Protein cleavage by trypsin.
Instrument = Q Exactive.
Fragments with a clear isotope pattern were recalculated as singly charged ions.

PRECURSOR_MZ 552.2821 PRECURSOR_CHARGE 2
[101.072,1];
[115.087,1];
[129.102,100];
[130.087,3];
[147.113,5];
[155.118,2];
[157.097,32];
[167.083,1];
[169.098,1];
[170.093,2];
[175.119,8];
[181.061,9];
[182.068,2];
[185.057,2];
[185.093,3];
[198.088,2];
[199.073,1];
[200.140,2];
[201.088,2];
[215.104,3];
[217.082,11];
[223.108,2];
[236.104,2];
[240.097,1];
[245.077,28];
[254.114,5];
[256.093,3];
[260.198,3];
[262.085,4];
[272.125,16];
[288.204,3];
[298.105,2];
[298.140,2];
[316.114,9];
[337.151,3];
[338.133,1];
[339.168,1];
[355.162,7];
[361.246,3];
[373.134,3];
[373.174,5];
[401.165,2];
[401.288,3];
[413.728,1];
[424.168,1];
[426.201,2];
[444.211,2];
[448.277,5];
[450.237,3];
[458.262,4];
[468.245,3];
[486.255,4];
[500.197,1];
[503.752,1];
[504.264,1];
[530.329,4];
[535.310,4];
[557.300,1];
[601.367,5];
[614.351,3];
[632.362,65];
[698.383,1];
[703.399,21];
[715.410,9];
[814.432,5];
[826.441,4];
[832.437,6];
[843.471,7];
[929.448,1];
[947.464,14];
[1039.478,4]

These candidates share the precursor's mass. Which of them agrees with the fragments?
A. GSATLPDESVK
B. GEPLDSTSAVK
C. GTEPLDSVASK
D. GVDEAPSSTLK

The answer is D.

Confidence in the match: 0.99
Ion assignments:
147.113  y1
260.198  y2
361.246  y3
448.277  y4
535.310  y5
632.362  y6
703.399  y7
832.437  y8
947.464  y9
157.097  b2
272.125  b3
401.165  b4
130.087  y1-NH3
614.351  y6-H2O
814.432  y8-H2O
254.114  b3-H2O
129.102  a2
373.174  a4
167.083  int(PS-H2O)
169.098  int(AP)
185.093  int(PS)
201.088  int(EA)
215.104  int(VD)
217.082  int(DE-CO)
245.077  int(DE)
298.105  int(DEA-H2O)
298.140  int(EAP)
316.114  int(DEA)
486.255  int(PSSTL)